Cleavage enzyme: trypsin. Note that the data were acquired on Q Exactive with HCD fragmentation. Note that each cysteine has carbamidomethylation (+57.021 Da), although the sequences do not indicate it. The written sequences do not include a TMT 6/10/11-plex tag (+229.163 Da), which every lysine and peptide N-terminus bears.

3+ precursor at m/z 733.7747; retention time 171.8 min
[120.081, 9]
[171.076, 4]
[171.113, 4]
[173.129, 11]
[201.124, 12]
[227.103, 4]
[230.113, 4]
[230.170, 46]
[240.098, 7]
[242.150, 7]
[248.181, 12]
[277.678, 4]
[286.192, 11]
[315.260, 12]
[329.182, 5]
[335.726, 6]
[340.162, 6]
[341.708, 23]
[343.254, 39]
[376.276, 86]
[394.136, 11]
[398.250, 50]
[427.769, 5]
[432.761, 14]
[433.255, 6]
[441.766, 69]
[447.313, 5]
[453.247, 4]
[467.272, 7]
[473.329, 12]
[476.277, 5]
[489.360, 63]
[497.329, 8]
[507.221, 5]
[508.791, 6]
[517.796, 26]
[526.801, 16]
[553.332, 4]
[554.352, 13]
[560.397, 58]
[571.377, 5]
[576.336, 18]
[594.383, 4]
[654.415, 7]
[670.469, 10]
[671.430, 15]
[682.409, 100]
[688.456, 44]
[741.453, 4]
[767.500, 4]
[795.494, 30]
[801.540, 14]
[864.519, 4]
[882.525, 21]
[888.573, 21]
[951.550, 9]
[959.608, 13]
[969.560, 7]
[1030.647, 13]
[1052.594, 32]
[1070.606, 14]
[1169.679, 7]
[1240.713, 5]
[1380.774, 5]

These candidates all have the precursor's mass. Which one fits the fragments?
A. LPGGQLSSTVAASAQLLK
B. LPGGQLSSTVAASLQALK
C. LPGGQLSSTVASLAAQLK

B, which is LPGGQLSSTVAASLQALK. Matched b and y ions stand at 16 for A, 18 for B and 15 for C.

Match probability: 99%
Matched peaks: 376.276 is y1+ | 489.360 is y2+ | 560.397 is y3+ | 688.456 is y4+ | 801.540 is y5+ | 888.573 is y6+ | 959.608 is y7+ | 1030.647 is y8+ | 343.254 is b1+ | 497.329 is b3+ | 554.352 is b4+ | 682.409 is b5+ | 795.494 is b6+ | 882.525 is b7+ | 969.560 is b8+ | 1070.606 is b9+ | 1169.679 is b10+ | 1240.713 is b11+ | 671.430 is y4-NH3+ | 864.519 is b7-H2O+ | 951.550 is b8-H2O+ | 1052.594 is b9-H2O+ | 1380.774 is b13-H2O+ | 315.260 is a1+ | 654.415 is a5+ | 767.500 is a6+ | 171.113 is int(VA) | 173.129 is int(LS-CO) | 201.124 is int(LS) | 230.113 is int(AAS) | 242.150 is int(QL) | 329.182 is int(QLS) | 340.162 is int(PGGQ) | 453.247 is int(PGGQL) | 230.170 is cleaved tag